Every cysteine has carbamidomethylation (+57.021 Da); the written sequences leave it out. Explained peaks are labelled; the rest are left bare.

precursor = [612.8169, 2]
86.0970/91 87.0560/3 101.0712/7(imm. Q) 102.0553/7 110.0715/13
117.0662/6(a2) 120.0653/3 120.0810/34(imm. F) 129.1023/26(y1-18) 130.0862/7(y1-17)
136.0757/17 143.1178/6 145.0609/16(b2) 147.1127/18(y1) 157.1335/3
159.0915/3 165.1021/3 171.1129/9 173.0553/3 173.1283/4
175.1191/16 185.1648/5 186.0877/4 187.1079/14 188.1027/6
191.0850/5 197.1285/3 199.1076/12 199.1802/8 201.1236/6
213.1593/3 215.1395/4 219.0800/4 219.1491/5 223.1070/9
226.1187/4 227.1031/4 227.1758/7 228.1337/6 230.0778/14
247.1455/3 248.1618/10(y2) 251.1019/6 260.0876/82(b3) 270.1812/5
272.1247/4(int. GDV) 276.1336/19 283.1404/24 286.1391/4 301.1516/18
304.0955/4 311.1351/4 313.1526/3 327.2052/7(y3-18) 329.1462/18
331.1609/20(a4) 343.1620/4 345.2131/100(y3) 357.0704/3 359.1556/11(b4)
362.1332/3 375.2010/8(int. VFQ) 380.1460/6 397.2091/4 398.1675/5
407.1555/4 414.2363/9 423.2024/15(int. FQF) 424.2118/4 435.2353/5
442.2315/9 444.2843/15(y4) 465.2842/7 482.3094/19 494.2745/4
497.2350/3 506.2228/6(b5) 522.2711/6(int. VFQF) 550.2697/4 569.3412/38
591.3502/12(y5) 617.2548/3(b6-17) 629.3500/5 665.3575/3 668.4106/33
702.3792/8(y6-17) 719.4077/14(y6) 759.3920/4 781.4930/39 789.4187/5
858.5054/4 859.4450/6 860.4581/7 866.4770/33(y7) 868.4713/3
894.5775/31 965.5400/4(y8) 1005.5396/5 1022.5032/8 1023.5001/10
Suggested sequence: SGDVFQFVPTK
Posterior probability: 99%
Calculated mass: 1223.6186 Da | Error: +0.5 ppm | Matched intensity: 40% | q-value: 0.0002 | Neutral mass: 1223.619 Da | Stretches of unproven order: S1-G2
Further peaks fit a co-eluting peptide: GDGVILVSPPLR, charge 2, m/z 611.86; its peaks: b2 173.0553, y1 175.1191, b3 230.0778, b4 329.1462, b5 442.2315, y4 482.3094, y5 569.3412, y6 668.4106, y7 781.4930, y8 894.5775

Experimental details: In terms of species, the sample is from Pocillopora acuta. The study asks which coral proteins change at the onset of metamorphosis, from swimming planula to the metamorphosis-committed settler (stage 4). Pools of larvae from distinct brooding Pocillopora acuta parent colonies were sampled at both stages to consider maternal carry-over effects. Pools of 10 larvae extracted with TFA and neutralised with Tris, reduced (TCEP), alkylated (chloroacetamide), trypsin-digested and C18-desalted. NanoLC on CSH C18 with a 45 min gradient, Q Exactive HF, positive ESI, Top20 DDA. Sample conditions: material: whole larvae (pool of 10); time: stage 4 settler. Enzyme used for proteolysis: trypsin. Setup: Q Exactive HF, HCD.